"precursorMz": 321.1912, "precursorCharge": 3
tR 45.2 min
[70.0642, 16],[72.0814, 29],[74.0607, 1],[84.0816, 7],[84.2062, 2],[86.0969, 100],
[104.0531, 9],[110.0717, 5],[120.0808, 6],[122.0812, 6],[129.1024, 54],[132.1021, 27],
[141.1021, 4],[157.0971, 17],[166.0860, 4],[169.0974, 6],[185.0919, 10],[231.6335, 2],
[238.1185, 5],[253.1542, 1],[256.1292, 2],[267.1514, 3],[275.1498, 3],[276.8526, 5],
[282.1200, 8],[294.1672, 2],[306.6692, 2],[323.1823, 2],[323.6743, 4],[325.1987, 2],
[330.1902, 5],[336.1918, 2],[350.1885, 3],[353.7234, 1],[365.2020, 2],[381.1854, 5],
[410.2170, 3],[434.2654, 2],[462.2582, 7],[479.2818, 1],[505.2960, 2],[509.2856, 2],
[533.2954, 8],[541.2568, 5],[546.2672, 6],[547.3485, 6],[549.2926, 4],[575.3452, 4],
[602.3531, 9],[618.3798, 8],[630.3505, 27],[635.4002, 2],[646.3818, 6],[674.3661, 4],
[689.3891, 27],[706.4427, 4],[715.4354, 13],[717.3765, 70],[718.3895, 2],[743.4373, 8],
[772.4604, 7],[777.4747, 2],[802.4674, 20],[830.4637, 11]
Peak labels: y1+ +L (132.1021) | y6+ (706.4427) | y6++ (353.7234) | y7+ +A (777.4747) | b2+ +SP (185.0919) | b3+ +A (256.1292) | b5+ +HR (549.2926) | b5++ (275.1498) | b6++ +P (323.6743) | b7+ +A (717.3765) | b8+ +L (830.4637) | b3-H2O+ (238.1185) | b7-H2O++ (350.1885) | a2+ (157.0971) | a7+ (689.3891) | a8+ (802.4674) | internal PA-CO (141.1021) | internal PA (169.0974) | internal HR (294.1672) | internal RPA (325.1987) | internal AHR (365.2020) | internal PAHR (462.2582) | internal PAHRPA (630.3505) | immonium P (70.0642) | immonium L/I (86.0969) | immonium H (110.0717)
Matches: {"SPAHRPALL": 0.99}
Theoretical neutral mass: 960.5505 Da; Mass error: +1.3 ppm; Backbone bonds with an ion: 6 of 8; From protein: Sushi repeat-containing protein SRPX (SRPX, P78539); Location: 3-11; Observed mass: 960.552 Da; Stretches of unproven order: S1-P2, H4-R5

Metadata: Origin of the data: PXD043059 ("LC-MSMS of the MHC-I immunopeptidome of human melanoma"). Sample: Homo sapiens. Tissue or cell lysis in CHAPS buffer, MHC I immunoprecipitation with W6/32 antibody beads, acid elution, C18 stage-tip peptide isolation; nanoLC-MS/MS on Orbitrap (Q Exactive HF / HF-X), positive mode, data-dependent acquisition. Conditions of this sample: extract: MHC class I immunoprecipitated peptides. Digestion protocol: none (no protease).